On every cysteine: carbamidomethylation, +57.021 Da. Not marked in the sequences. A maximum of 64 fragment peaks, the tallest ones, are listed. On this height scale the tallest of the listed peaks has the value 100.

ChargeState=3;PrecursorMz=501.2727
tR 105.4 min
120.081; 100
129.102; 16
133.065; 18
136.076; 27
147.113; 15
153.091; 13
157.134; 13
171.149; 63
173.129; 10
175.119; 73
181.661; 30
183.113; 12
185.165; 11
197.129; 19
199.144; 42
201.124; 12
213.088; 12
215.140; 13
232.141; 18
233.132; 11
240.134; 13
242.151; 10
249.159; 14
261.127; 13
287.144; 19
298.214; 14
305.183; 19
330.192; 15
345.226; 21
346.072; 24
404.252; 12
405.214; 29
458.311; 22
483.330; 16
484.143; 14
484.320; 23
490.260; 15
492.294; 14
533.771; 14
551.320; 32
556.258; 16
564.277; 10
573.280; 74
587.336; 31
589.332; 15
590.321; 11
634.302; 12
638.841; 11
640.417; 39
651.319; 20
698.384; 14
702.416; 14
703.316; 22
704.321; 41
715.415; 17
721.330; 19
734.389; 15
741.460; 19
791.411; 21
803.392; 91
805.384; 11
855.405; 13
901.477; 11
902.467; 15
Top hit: YLQVPGEQELLGR (prob. 99%)
Modifications: none
Molecular formula: C67H108N18O21
Calculated mass: 1500.7936 Da
Precursor error: +1.7 ppm
Share of listed intensity explained: 17%
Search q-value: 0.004
Protein match: Thioredoxin reductase (trxB, P9WHH1)
Residues: 128-140
Organism: Mycobacterium tuberculosis
Interpreted peaks:
- 136.076: immonium Y
- 175.119: y1+
- 232.141: y2+
- 249.159: a2+
- 345.226: y3+
- 405.214: b3+
- 458.311: y4+
- 698.384: y6-NH3+
- 715.415: y6+
- 901.477: y8+

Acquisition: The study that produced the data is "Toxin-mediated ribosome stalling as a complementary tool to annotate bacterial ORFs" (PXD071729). Sampled organism(s): Mycobacterium tuberculosis H37Rv. Proteins were digested with trypsin. Tandem mass spectra were obtained on Orbitrap Eclipse.